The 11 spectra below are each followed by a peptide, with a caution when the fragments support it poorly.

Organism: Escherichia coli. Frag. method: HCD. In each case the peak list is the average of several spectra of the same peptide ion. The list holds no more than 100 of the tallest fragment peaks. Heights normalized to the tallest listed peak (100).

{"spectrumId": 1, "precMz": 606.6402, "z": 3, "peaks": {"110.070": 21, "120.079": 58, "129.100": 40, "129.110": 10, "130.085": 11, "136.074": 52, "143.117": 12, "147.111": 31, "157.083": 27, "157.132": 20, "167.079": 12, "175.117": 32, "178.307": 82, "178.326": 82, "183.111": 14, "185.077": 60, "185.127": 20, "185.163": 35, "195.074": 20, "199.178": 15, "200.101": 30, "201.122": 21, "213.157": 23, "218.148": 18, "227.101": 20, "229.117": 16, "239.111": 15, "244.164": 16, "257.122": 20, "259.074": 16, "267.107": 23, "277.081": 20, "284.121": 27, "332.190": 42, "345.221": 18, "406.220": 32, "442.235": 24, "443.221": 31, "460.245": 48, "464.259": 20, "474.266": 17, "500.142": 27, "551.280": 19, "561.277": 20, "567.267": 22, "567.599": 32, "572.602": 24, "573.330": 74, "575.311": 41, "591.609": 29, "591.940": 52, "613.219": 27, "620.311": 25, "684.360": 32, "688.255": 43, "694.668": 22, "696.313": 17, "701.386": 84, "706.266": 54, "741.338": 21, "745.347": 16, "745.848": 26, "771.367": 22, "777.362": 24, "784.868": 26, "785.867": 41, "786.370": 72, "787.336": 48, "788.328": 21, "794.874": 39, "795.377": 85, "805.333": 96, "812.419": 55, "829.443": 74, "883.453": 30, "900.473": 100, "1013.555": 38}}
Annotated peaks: 147.11 y(1) | 218.15 y(2) | 332.19 y(3) | 460.25 y(4) | 573.33 y(5) | 701.39 y(6) | 829.44 y(7) | 900.47 y(8) | 1013.56 y(9) | 277.08 b(2) | 706.27 b(7) | 805.33 b(8) | 129.10 y(1)-H2O | 130.09 y(1)-NH3 | 201.12 y(2)-NH3 | 443.22 y(4)-NH3 | 684.36 y(6)-NH3 | 812.42 y(7)-NH3 | 883.45 y(8)-NH3 | 442.24 y(8)-NH3^2 | 259.07 b(2)-H2O | 688.26 b(7)-H2O | 741.34 b(8)-CH4SO
Assignment: EM(ox)N(deam)GSLGVLAQQLQNAK [very high]
Elemental formula: C75H128N22O28S; Matched intensity: 38%; Cleavages seen: 11 of 16; Organism: Escherichia coli

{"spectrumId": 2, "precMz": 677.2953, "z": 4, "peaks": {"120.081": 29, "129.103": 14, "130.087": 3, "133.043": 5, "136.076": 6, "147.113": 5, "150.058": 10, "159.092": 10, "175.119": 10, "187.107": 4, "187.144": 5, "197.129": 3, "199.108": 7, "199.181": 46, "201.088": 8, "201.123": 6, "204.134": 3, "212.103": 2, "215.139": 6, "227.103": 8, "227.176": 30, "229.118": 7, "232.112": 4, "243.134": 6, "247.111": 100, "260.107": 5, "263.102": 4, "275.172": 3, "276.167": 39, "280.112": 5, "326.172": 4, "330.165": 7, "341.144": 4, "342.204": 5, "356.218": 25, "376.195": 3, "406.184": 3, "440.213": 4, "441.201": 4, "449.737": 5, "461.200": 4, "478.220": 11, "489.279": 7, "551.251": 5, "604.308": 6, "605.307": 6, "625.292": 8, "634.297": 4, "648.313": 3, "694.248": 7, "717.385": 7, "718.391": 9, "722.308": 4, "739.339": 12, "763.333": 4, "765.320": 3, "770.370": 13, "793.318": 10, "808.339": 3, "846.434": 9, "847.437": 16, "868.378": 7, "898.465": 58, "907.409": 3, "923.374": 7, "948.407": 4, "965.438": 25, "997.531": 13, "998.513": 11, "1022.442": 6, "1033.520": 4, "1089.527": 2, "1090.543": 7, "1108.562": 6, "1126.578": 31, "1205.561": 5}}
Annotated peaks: 175.12 y(1) | 276.17 y(2) | 478.22 y(4) | 625.29 y(5) | 739.34 y(6) | 868.38 y(7) | 965.44 y(8) | 634.30 b(6) | 763.33 b(7) | 923.37 b(8) | 1022.44 b(9) | 461.20 y(4)-NH3 | 722.31 y(6)-NH3 | 948.41 y(8)-NH3 | 330.17 int TLD | 341.14 int PEN | 406.18 int PHGN | 648.31 int PHGNIE | 120.08 immonium F | 133.04 immonium C(cam)
Assignment: DPHGNIEC(cam)VQTLDMMPENFSDTR [very high]
Elemental formula: C111H172N32O41S3; Matched intensity: 24%; Cleavages seen: 11 of 22; Organism: Escherichia coli

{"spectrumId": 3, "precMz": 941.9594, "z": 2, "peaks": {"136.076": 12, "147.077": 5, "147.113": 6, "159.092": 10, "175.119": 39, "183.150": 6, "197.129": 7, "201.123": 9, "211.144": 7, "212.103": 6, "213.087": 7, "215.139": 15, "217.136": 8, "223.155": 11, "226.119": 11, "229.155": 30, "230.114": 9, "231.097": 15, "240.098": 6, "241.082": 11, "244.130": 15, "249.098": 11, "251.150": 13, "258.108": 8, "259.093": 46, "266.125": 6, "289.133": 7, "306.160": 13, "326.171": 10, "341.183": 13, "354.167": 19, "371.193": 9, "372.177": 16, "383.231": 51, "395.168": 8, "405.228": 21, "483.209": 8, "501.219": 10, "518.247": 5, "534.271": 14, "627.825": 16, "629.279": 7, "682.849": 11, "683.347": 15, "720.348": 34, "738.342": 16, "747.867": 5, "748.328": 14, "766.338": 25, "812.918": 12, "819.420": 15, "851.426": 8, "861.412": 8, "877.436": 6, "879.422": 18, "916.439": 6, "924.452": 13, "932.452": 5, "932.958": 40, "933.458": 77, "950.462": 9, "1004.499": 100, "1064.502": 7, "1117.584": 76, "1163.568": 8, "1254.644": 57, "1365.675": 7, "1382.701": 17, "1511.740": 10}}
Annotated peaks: 175.12 y(1) | 306.16 y(2) | 405.23 y(3) | 534.27 y(4) | 720.35 y(5) | 819.42 y(6) | 933.46 y(7) | 1004.50 y(8) | 1117.58 y(9) | 1254.64 y(10) | 627.83 y(10)^2 | 1382.70 y(11) | 1511.74 y(12) | 812.92 y(13)^2 | 877.44 y(14)^2 | 259.09 b(2) | 372.18 b(3) | 501.22 b(4) | 629.28 b(5) | 766.34 b(6) | 879.42 b(7) | 950.46 b(8) | 1064.50 b(9) | 1163.57 b(10) | 289.13 y(2)-NH3 | 916.44 y(7)-NH3 | 1365.68 y(11)-NH3 | 682.85 y(11)-H2O^2 | 683.35 y(11)-NH3^2 | 747.87 y(12)-NH3^2 | 241.08 b(2)-H2O | 354.17 b(3)-H2O | 483.21 b(4)-H2O | 748.33 b(6)-H2O | 861.41 b(7)-H2O | 932.45 b(8)-H2O | 231.10 a(2) | 738.34 a(6) | 851.43 a(7) | 932.96 prec-H2O^2 | 223.16 int HL-CO | 230.11 int EQ-CO | 240.10 int EQ-H2O | 251.15 int HL | 258.11 int EQ | 266.13 int QH | 371.19 int LEQ | 395.17 int EQH | 159.09 immonium W
Assignment: EELEQHLANVWEVMR [very high]
Elemental formula: C82H127N23O26S; Matched intensity: 79%; Cleavages seen: 14 of 14; Organism: Escherichia coli

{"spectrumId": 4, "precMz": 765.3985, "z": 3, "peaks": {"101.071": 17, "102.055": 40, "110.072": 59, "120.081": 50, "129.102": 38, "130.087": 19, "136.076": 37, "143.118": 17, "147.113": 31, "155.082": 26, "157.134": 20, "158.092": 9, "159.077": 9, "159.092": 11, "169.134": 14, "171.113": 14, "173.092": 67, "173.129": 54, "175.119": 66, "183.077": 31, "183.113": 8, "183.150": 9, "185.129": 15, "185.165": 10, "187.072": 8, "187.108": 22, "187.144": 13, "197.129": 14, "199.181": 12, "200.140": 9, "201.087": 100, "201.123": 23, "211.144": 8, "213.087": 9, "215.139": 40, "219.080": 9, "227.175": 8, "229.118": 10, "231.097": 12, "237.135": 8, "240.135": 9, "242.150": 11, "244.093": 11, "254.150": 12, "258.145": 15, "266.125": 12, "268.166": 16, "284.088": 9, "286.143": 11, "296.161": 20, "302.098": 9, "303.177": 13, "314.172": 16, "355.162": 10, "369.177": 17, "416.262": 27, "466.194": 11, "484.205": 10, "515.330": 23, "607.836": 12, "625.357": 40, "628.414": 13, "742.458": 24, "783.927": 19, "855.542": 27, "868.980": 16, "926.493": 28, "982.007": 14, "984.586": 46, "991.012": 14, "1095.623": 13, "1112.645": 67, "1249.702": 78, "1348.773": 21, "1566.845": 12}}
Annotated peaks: 175.12 y(1) | 303.18 y(2) | 416.26 y(3) | 515.33 y(4) | 628.41 y(5) | 742.46 y(6) | 855.54 y(7) | 984.59 y(8) | 1112.65 y(9) | 1249.70 y(10) | 625.36 y(10)^2 | 1348.77 y(11) | 1566.85 y(13) | 783.93 y(13)^2 | 868.98 y(15)^2 | 926.49 y(16)^2 | 991.01 y(17)^2 | 201.09 b(2) | 314.17 b(3) | 158.09 y(1)-NH3 | 1095.62 y(9)-NH3 | 982.01 y(17)-H2O^2 | 183.08 b(2)-H2O | 296.16 b(3)-H2O | 102.06 a(1) | 173.09 a(2) | 143.12 int GI-CO | 157.13 int AL-CO | 171.11 int GI | 173.13 int IS-CO | 183.11 int IS-H2O | 185.13 int AL | 201.12 int IS | 219.08 int SM | 237.14 int VH | 240.14 int GIS-H2O | 242.15 int LQ | 258.15 int GIS | 266.13 int HQ | 284.09 int EN(deam)G-H2O | 286.14 int N(deam)GI | 302.10 int EN(deam)G | 101.07 immonium Q | 110.07 immonium H
Assignment: EALEN(deam)GISMVHQELNLVLQR [very high]
Elemental formula: C98H164N28O33S; Matched intensity: 69%; Cleavages seen: 16 of 19; Organism: Escherichia coli

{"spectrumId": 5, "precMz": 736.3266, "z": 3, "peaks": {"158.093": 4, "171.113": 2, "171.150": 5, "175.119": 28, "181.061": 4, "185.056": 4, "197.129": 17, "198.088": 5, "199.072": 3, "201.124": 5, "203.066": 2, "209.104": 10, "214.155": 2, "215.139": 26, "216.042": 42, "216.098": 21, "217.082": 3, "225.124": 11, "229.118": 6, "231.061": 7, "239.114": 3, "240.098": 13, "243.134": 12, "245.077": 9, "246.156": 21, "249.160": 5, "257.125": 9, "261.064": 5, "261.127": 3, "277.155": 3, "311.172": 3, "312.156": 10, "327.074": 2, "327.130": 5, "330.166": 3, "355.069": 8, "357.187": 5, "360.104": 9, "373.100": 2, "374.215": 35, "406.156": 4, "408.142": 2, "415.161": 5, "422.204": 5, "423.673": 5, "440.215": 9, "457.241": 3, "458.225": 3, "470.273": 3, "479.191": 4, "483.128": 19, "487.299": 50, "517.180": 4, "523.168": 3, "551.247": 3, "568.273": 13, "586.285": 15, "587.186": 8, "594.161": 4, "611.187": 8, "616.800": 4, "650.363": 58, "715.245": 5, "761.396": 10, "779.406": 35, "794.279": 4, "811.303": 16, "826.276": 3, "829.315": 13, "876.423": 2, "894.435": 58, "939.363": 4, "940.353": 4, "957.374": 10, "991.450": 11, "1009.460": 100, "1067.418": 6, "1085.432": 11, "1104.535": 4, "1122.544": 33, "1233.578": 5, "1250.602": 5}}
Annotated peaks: 175.12 y(1) | 246.16 y(2) | 374.22 y(3) | 487.30 y(4) | 650.36 y(5) | 779.41 y(6) | 894.44 y(7) | 1009.46 y(8) | 1122.54 y(9) | 1250.60 y(10) | 243.13 b(2) | 330.17 b(3) | 458.23 b(4) | 586.29 b(5) | 829.32 b(6) | 957.37 b(7) | 1085.43 b(8) | 158.09 y(1)-NH3 | 357.19 y(3)-NH3 | 470.27 y(4)-NH3 | 761.40 y(6)-H2O | 876.42 y(7)-H2O | 991.45 y(8)-H2O | 1104.54 y(9)-H2O | 1233.58 y(10)-NH3 | 616.80 y(10)-H2O^2 | 225.12 b(2)-H2O | 312.16 b(3)-H2O | 440.22 b(4)-H2O | 568.27 b(5)-H2O | 811.30 b(6)-H2O | 939.36 b(7)-H2O | 940.35 b(7)-NH3 | 1067.42 b(8)-H2O | 215.14 a(2) | 198.09 int SQ-H2O | 201.12 int LS | 203.07 int DD-CO | 216.10 int SQ | 217.08 int DE-CO | 229.12 int LD | 231.06 int DD | 245.08 int DE | 249.16 int YL-CO | 257.13 int QQ | 277.16 int YL | 360.10 int DDE | 408.14 int DEY | 457.24 int LSQQ | 523.17 int DDEY | 587.19 int SQQY(ph) | 216.04 immonium Y(ph)
Assignment: ELSQQY(ph)QQLDDEYLQAR [very high]
Elemental formula: C91H140N25O37P; Matched intensity: 83%; Cleavages seen: 15 of 16; Organism: Escherichia coli

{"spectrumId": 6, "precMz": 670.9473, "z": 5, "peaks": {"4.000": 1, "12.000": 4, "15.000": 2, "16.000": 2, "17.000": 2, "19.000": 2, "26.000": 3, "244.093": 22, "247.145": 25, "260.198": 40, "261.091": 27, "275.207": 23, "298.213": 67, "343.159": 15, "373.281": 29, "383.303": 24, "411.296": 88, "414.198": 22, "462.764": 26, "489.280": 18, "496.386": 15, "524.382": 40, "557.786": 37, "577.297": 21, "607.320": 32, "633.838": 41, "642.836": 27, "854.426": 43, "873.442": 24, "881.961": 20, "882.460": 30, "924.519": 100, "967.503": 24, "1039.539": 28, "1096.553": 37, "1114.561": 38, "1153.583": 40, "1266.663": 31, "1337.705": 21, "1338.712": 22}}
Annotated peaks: 275.21 y(2) | 924.52 y(7) | 462.76 y(7)^2 | 1039.54 y(8) | 1153.58 y(9) | 577.30 y(9)^2 | 1266.66 y(10) | 633.84 y(10)^2 | 1337.71 y(11) | 1114.56 b(10) | 557.79 b(10)^2 | 607.32 b(11)^2 | 642.84 b(12)^2 | 854.43 b(8)-H2O | 967.50 b(9)-H2O | 1096.55 b(10)-H2O | 244.09 int EN | 261.09 int ME | 298.21 int IAL | 343.16 int LND | 414.20 int ALND | 1338.71 y(11) M+1
Assignment: ELGTKDDLLEVAMELENIALNDPYFIEKK [high]
Elemental formula: C150H240N34O50S; Matched intensity: 67%; Cleavages seen: 9 of 28; Organism: Escherichia coli

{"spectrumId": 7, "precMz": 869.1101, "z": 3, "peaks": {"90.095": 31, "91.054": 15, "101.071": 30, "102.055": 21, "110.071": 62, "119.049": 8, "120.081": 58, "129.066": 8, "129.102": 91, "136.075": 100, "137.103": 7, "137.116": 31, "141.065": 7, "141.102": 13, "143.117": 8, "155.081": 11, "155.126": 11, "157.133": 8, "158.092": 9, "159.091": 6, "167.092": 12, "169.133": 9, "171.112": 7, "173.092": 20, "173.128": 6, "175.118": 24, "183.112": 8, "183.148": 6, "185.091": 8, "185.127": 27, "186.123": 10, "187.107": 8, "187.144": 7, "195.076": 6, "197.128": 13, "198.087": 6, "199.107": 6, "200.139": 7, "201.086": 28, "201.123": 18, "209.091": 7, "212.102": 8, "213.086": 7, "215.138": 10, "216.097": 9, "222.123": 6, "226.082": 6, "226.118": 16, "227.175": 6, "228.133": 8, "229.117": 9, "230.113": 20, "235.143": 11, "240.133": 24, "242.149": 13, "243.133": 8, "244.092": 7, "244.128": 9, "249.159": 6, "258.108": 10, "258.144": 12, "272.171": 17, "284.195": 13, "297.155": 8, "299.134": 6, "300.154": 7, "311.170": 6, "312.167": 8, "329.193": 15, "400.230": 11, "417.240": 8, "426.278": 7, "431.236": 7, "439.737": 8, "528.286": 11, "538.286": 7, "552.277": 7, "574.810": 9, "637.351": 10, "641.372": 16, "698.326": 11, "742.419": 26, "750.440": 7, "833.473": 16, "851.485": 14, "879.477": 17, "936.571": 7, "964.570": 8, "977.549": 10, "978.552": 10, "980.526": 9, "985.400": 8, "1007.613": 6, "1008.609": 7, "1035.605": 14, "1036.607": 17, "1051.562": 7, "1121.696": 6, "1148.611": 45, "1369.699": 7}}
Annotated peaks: 175.12 y(1) | 329.19 y(3) | 400.23 y(4) | 528.29 y(5) | 641.37 y(6) | 742.42 y(7) | 879.48 y(8) | 980.53 y(9) | 1051.56 y(10) | 1148.61 y(11) | 574.81 y(11)^2 | 258.14 b(2) | 244.13 b(4)^2 | 158.09 y(1)-NH3 | 312.17 y(3)-NH3 | 431.24 y(8)-H2O^2 | 240.13 b(2)-H2O | 102.06 a(1) | 226.12 int APG | 297.16 int QAP | 101.07 immonium Q | 110.07 immonium H | 120.08 immonium F | 136.08 immonium Y
Assignment: EKTQSLFANAFGYPATHTIQAPGR [very high]
Elemental formula: C117H177N33O35; Matched intensity: 39%; Cleavages seen: 12 of 23; Organism: Escherichia coli

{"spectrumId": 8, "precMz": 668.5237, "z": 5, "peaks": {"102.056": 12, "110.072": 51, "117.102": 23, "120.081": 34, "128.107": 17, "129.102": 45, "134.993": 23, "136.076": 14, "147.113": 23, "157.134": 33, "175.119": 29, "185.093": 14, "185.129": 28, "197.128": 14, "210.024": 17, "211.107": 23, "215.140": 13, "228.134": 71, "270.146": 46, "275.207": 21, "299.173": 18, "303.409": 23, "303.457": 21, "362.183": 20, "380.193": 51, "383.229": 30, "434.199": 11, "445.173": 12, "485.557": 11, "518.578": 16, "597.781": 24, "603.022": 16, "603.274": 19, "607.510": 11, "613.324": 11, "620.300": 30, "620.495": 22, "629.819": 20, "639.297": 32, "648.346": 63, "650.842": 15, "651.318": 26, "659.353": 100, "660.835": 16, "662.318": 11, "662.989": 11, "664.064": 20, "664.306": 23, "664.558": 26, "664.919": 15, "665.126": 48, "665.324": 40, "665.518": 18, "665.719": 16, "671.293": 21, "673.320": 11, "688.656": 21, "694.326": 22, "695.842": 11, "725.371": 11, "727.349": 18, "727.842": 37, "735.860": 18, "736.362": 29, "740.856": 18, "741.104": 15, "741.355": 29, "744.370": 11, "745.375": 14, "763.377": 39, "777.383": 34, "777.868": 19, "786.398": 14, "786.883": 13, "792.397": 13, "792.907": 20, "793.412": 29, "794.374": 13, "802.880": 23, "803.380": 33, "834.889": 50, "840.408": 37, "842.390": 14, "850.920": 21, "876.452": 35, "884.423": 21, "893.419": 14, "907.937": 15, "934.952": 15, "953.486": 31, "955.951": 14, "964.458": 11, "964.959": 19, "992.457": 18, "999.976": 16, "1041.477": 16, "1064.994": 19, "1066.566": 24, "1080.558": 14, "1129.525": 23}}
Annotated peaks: 175.12 y(1) | 597.78 y(9)^2 | 671.29 y(10)^2 | 727.84 y(11)^2 | 485.56 y(11)^3 | 777.38 y(12)^2 | 518.58 y(12)^3 | 834.89 y(13)^2 | 884.42 y(14)^2 | 934.95 y(15)^2 | 992.46 y(16)^2 | 694.33 y(17)^3 | 803.38 y(20)^3 | 380.19 b(3) | 629.82 b(11)^2 | 735.86 b(13)^2 | 786.40 b(14)^2 | 893.42 b(16)^2 | 639.30 y(10)-CH4SO^2 | 695.84 y(11)-CH4SO^2 | 745.38 y(12)-CH4SO^2 | 802.88 y(13)-CH4SO^2 | 362.18 b(3)-H2O | 727.35 b(13)-NH3^2 | 777.87 b(14)-NH3^2 | 102.06 a(1) | 215.14 a(2) | 664.92 prec-H2O^5 | 665.13 prec-NH3^5 | 110.07 immonium H | 665.32 prec-NH3^5 M+1 | 665.52 prec-NH3^5 M+2 | 665.72 prec-NH3^5 M+3 | 736.36 b(13)^2 M+1
Assignment: ELHPVLKNPDDPDTVDVIM(ox)HMLDRDHDR [moderate]; else ELHPVLKNPDDPDTVDVIMHM(ox)LDRDHDR [very low]

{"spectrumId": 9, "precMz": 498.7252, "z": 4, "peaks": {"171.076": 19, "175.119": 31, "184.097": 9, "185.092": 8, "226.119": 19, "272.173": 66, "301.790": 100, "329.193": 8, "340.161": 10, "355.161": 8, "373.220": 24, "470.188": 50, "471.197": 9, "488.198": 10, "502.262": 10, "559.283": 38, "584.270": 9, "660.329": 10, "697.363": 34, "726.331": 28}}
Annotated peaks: 175.12 y(1) | 272.17 y(2) | 373.22 y(3) | 502.26 y(4) | 559.28 y(5) | 660.33 y(6) | 488.20 b(4) | 355.16 b(3)-H2O | 470.19 b(4)-H2O | 226.12 int PQ | 340.16 int PQN | 471.20 b(4)-H2O M+1
Assignment: EKDDPQNSTTTDTGETPR [high]
Elemental formula: C78H126N24O37; Matched intensity: 57%; Cleavages seen: 7 of 17; Organism: Escherichia coli

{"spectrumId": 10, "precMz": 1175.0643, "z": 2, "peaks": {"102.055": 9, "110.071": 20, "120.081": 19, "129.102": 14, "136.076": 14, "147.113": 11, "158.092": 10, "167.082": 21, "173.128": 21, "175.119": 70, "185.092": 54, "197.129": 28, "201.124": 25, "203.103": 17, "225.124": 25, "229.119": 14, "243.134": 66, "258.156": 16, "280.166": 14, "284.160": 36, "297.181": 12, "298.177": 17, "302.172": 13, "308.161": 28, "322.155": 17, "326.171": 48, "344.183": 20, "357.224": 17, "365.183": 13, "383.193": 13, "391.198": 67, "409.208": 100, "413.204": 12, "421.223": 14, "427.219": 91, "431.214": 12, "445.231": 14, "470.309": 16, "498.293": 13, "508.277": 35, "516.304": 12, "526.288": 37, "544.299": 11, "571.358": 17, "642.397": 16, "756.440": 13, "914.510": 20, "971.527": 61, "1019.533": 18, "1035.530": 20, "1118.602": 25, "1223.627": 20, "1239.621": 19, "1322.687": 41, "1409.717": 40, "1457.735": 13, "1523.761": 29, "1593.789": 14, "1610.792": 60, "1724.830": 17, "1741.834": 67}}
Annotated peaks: 175.12 y(1) | 322.16 y(2) | 421.22 y(3) | 1035.53 y(10) | 1239.62 y(12) | 243.13 b(2) | 344.18 b(3) | 445.23 b(4) | 544.30 b(5) | 158.09 y(1)-NH3 | 258.16 y(2)-CH4SO | 357.22 y(3)-CH4SO | 470.31 y(4)-CH4SO | 516.30 y(4)-H2O | 571.36 y(5)-CH4SO | 642.40 y(6)-CH4SO | 756.44 y(7)-CH4SO | 914.51 y(9)-CH4SO | 971.53 y(10)-CH4SO | 1118.60 y(11)-CH4SO | 1322.69 y(13)-CH4SO | 1409.72 y(14)-CH4SO | 1523.76 y(15)-CH4SO | 1610.79 y(16)-CH4SO | 1741.83 y(17)-CH4SO | 225.12 b(2)-H2O | 326.17 b(3)-H2O | 427.22 b(4)-H2O | 526.29 b(5)-H2O | 102.06 a(1) | 284.16 int TTV-H2O | 302.17 int TTV | 120.08 immonium F
Assignment: ELTTVMSNSFGFGGTNATLVM(ox)R [moderate]; else ELTTVM(ox)SNSFGFGGTNATLVMR [very low]
Organism: Escherichia coli

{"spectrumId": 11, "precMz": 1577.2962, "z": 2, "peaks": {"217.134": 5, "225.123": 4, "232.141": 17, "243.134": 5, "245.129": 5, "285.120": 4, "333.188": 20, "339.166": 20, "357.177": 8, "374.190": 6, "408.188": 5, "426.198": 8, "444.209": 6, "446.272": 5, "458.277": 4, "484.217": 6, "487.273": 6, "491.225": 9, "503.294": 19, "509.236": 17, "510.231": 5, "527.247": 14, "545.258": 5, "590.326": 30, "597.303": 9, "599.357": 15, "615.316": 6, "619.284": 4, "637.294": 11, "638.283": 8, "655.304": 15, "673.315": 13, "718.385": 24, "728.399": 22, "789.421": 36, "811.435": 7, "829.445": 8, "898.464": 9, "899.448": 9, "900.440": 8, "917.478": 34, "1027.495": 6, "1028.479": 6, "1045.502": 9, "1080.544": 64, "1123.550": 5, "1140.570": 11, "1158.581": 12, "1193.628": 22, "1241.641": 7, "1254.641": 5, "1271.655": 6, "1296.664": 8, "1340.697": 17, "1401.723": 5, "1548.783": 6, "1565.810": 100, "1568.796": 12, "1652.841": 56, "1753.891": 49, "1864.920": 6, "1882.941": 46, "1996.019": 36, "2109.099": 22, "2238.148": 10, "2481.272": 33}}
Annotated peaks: 232.14 y(2) | 333.19 y(3) | 446.27 y(4) | 503.29 y(5) | 590.33 y(6) | 718.39 y(7) | 789.42 y(8) | 917.48 y(9) | 1080.54 y(10) | 1193.63 y(11) | 1340.70 y(12) | 1565.81 y(14) | 1652.84 y(15) | 1753.89 y(16) | 1882.94 y(17) | 1996.02 y(18) | 2109.10 y(19) | 2481.27 y(22) | 243.13 b(2) | 357.18 b(3) | 444.21 b(4) | 545.26 b(5) | 673.32 b(6) | 1045.50 b(9) | 1158.58 b(10) | 1271.66 b(11) | 1548.78 y(14)-NH3 | 1864.92 y(17)-H2O | 1296.66 y(23)-NH3^2 | 225.12 b(2)-H2O | 339.17 b(3)-H2O | 426.20 b(4)-H2O | 527.25 b(5)-H2O | 655.30 b(6)-H2O | 1027.50 b(9)-H2O | 1140.57 b(10)-H2O | 1254.64 b(11)-NH3 | 1568.80 prec-NH3^2 | 217.13 int PF-CO | 245.13 int PF | 491.23 int YQAQ | 599.36 int PFQLL | 728.40 int PFQLLE
Assignment: ELNSTQPFQLLETSPQFIYQAQSGLTGR [very high]
Elemental formula: C140H217N37O46; Matched intensity: 84%; Cleavages seen: 22 of 27; Organism: Escherichia coli